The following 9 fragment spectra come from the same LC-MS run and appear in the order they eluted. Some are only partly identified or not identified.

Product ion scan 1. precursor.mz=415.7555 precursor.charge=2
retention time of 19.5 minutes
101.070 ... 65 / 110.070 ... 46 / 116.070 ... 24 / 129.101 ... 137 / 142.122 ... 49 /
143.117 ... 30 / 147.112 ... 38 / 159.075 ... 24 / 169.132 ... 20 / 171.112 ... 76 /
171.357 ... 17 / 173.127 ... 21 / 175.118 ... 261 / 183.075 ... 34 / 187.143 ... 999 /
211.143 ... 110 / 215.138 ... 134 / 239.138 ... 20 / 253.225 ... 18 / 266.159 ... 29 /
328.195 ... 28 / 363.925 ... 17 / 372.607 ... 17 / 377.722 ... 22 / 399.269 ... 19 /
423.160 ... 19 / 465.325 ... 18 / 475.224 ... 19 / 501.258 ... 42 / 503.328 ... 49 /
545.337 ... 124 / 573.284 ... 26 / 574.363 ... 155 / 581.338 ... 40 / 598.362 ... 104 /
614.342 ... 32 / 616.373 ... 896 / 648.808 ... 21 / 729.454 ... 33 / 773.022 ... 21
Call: TLARELK 0.55
Labelled peaks:
101.070 ... 65 = none / 110.070 ... 46 = none / 116.070 ... 24 = none / 129.101 ... 137 = y1-H2O / 142.122 ... 49 = none /
143.117 ... 30 = none / 147.112 ... 38 = y1 / 159.075 ... 24 = none / 169.132 ... 20 = none / 171.112 ... 76 = none /
171.357 ... 17 = none / 173.127 ... 21 = none / 175.118 ... 261 = none / 183.075 ... 34 = none / 187.143 ... 999 = a2 /
211.143 ... 110 = none / 215.138 ... 134 = b2 / 239.138 ... 20 = none / 253.225 ... 18 = none / 266.159 ... 29 = none /
328.195 ... 28 = none / 363.925 ... 17 = none / 372.607 ... 17 = none / 377.722 ... 22 = none / 399.269 ... 19 = none /
423.160 ... 19 = none / 465.325 ... 18 = none / 475.224 ... 19 = none / 501.258 ... 42 = none / 503.328 ... 49 = none /
545.337 ... 124 = y4 / 573.284 ... 26 = none / 574.363 ... 155 = none / 581.338 ... 40 = none / 598.362 ... 104 = y5-H2O /
614.342 ... 32 = none / 616.373 ... 896 = y5 / 648.808 ... 21 = none / 729.454 ... 33 = y6 / 773.022 ... 21 = none

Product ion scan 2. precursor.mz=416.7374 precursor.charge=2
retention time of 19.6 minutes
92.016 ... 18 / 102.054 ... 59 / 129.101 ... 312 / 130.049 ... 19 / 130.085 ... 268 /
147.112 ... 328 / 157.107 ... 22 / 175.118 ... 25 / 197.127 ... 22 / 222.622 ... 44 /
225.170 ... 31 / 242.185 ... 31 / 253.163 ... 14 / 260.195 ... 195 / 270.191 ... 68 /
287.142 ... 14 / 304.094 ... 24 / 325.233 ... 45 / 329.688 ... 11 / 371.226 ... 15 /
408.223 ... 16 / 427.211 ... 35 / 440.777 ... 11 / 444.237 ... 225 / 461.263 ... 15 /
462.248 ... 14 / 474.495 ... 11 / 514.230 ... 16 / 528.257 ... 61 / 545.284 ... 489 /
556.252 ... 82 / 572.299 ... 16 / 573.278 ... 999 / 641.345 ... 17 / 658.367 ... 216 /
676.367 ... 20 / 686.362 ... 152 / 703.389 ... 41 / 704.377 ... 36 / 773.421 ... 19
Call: RLMGDIK 0.75
Labelled peaks:
92.016 ... 18 = none / 102.054 ... 59 = none / 129.101 ... 312 = y1-H2O / 130.049 ... 19 = none / 130.085 ... 268 = y1-NH3 /
147.112 ... 328 = y1 / 157.107 ... 22 = none / 175.118 ... 25 = none / 197.127 ... 22 = none / 222.622 ... 44 = none /
225.170 ... 31 = none / 242.185 ... 31 = y2-H2O / 253.163 ... 14 = b2-NH3 / 260.195 ... 195 = y2 / 270.191 ... 68 = b2 /
287.142 ... 14 = b5^2 / 304.094 ... 24 = internal MGD / 325.233 ... 45 = none / 329.688 ... 11 = none / 371.226 ... 15 = none /
408.223 ... 16 = parent-NH3^2 / 427.211 ... 35 = none / 440.777 ... 11 = none / 444.237 ... 225 = none / 461.263 ... 15 = none /
462.248 ... 14 = none / 474.495 ... 11 = none / 514.230 ... 16 = none / 528.257 ... 61 = none / 545.284 ... 489 = a5 /
556.252 ... 82 = b5-NH3 / 572.299 ... 16 = none / 573.278 ... 999 = b5 / 641.345 ... 17 = none / 658.367 ... 216 = a6 /
676.367 ... 20 = y6 / 686.362 ... 152 = b6 / 703.389 ... 41 = none / 704.377 ... 36 = none / 773.421 ... 19 = none

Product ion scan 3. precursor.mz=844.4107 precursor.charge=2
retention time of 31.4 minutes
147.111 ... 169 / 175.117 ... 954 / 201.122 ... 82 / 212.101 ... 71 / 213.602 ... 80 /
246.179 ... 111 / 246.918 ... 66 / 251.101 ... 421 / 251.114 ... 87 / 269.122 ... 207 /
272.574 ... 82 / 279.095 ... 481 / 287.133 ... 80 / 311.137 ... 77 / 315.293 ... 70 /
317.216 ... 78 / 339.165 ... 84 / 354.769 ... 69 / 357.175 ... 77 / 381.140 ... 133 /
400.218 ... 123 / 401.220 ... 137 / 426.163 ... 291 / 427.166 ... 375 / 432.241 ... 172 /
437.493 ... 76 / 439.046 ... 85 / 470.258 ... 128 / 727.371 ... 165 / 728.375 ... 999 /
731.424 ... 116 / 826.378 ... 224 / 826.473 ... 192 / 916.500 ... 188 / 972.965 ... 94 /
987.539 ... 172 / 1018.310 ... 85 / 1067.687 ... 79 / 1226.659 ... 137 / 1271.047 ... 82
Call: GPNEGM[+15.9949]VAGQSLVDAVK 0.90
Labelled peaks:
147.111 ... 169 = y1 / 175.117 ... 954 = none / 201.122 ... 82 = none / 212.101 ... 71 = none / 213.602 ... 80 = none /
246.179 ... 111 = y2 / 246.918 ... 66 = none / 251.101 ... 421 = none / 251.114 ... 87 = b3-H2O / 269.122 ... 207 = b3 /
272.574 ... 82 = none / 279.095 ... 481 = none / 287.133 ... 80 = none / 311.137 ... 77 = none / 315.293 ... 70 = none /
317.216 ... 78 = y3 / 339.165 ... 84 = none / 354.769 ... 69 = none / 357.175 ... 77 = none / 381.140 ... 133 = b4-NH3 /
400.218 ... 123 = none / 401.220 ... 137 = none / 426.163 ... 291 = none / 427.166 ... 375 = none / 432.241 ... 172 = y4 /
437.493 ... 76 = none / 439.046 ... 85 = none / 470.258 ... 128 = none / 727.371 ... 165 = none / 728.375 ... 999 = none /
731.424 ... 116 = y7 / 826.378 ... 224 = none / 826.473 ... 192 = none / 916.500 ... 188 = y9 / 972.965 ... 94 = none /
987.539 ... 172 = y10 / 1018.310 ... 85 = none / 1067.687 ... 79 = none / 1226.659 ... 137 = y13-CH4SO / 1271.047 ... 82 = none

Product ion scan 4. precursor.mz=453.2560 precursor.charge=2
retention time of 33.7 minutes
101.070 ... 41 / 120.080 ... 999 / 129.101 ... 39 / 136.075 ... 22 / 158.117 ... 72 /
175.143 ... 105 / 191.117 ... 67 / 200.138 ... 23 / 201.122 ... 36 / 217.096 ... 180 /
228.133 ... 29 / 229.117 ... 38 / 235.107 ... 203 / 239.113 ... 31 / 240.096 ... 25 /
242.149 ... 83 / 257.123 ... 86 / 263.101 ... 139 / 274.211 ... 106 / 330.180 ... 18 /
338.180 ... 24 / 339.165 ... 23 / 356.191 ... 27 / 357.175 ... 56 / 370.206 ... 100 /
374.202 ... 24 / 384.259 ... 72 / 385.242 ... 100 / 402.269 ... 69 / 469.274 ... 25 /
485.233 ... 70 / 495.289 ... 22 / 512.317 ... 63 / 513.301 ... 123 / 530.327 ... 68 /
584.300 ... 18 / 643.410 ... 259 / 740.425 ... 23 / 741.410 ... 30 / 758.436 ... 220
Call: not identified

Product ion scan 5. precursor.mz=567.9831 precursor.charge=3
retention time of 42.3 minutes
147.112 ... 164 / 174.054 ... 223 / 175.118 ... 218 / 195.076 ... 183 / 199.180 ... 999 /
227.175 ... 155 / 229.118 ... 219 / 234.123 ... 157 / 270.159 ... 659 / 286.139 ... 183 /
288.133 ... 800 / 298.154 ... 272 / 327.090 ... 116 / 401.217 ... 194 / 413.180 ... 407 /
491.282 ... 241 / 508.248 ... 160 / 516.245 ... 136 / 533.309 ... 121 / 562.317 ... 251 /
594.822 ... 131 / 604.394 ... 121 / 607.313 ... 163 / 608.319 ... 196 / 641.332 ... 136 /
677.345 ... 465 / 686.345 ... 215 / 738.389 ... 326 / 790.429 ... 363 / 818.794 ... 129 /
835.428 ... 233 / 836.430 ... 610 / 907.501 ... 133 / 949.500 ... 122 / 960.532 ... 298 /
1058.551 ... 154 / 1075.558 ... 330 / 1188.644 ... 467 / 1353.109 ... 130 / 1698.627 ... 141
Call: no peptide assigned

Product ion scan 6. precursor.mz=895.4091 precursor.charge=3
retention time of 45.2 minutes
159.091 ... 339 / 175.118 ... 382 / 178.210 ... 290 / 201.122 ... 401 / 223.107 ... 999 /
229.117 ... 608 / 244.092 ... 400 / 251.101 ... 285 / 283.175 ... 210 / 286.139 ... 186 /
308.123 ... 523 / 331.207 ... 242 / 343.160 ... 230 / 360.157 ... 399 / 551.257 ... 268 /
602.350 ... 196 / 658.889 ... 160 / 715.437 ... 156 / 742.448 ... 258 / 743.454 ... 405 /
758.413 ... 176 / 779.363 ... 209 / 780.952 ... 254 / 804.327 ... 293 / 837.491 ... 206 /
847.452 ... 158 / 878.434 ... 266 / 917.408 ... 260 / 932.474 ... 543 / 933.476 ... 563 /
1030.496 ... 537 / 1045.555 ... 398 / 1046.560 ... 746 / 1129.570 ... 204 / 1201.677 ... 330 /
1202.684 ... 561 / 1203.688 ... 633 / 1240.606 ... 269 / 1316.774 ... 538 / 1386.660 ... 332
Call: not identified

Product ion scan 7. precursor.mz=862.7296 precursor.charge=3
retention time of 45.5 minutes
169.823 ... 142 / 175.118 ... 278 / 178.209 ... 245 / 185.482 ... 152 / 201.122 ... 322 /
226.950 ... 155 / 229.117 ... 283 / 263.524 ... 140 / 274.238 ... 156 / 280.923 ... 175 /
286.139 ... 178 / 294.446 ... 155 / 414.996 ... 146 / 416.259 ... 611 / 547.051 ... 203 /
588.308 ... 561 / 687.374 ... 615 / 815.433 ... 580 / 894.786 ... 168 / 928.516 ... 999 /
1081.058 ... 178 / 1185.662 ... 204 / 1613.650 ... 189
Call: none found

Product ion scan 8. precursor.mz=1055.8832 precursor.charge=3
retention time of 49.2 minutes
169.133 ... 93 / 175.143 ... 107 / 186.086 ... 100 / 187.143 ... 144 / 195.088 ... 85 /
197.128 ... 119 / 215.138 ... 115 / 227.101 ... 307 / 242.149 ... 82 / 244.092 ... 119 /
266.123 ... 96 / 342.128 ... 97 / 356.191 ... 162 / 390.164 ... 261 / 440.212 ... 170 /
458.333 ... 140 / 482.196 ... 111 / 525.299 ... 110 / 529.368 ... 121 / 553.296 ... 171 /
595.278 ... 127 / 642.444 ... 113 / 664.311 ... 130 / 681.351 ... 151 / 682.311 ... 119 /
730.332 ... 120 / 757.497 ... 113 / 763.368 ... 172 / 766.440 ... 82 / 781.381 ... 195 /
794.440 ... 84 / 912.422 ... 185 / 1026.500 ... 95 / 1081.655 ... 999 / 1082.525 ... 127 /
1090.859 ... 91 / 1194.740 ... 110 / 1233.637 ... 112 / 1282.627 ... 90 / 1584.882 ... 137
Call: unknown

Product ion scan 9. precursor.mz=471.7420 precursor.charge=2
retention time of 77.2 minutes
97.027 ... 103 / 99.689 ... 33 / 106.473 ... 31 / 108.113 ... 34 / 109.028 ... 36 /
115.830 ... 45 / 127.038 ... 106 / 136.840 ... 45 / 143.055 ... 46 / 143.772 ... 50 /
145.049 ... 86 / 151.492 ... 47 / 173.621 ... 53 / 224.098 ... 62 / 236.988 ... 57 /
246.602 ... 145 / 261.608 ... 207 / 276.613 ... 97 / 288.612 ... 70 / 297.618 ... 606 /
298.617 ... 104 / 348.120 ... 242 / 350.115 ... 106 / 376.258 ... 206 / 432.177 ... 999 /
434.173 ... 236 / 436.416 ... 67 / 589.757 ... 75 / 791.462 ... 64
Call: none found

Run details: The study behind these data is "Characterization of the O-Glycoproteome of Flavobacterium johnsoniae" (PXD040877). Species sampled: Flavobacterium johnsoniae UW101. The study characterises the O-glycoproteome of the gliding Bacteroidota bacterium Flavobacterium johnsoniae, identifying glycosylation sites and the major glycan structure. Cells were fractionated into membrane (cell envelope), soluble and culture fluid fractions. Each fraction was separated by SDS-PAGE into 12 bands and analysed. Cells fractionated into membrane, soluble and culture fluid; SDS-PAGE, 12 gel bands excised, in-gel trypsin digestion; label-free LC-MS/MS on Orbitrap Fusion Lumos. Experimental condition: strain: UW101; material: soluble fraction; extract: SDS-PAGE gel bands, trypsin digest. Digestion: trypsin. Mass spectrometer used: Orbitrap Fusion Lumos.